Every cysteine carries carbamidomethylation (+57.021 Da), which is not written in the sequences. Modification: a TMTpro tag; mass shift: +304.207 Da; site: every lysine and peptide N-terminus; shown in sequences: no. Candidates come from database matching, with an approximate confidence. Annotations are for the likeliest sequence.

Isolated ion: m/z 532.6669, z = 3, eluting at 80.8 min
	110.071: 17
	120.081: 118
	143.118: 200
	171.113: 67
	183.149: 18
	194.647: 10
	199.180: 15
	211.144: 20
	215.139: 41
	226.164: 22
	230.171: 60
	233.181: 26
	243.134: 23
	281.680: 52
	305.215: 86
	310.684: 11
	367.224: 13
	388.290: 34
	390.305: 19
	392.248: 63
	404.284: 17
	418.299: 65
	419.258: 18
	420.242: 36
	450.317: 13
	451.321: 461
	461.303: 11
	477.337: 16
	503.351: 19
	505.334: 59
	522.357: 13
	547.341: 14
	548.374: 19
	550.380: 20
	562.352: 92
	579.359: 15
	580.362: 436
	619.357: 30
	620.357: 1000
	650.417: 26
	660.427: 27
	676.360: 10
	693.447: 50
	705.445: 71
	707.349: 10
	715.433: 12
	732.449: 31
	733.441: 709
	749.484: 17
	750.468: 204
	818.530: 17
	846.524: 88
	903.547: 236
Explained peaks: 451.32 (y1 +K); 226.16 (y1²⁺); 580.36 (y2 +E); 693.45 (y3 +L); 750.47 (y4 +G); 392.25 (b1 +S); 505.33 (b2 +L); 620.36 (b3 +D); 733.44 (b4 +L); 846.52 (b5 +L); 903.55 (b6 +G); 562.35 (y2-H2O); 281.68 (y2-H2O²⁺); 367.22 (y4-NH3²⁺); 715.43 (b4-H2O); 477.34 (a2); 705.45 (a4); 818.53 (a5); 143.12 (internal-LG-CO); 171.11 (internal-LG); 215.14 (internal-LE-CO); 243.13 (internal-LE); 305.22 (whole tag)
Candidate sequences: {"SLDLLGLEK": "99%"}
Modified residues: only the fixed ones
Error: -0.1 ppm
Cleavages seen: 8 of 8
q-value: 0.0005
Protein match: Tyrosyl-DNA phosphodiesterase 2 (TDP2, O95551)
Protein positions: 333-341
Protein's organism: Homo sapiens
Measured neutral mass: 1594.979 Da
Order not fixed by the main ion series: none

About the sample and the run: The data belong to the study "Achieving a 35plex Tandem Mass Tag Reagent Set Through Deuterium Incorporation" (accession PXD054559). Organism of origin: Homo sapiens. Conditions of this sample: material: cells. The digesting enzyme was trypsin. Precursors were fragmented using HCD.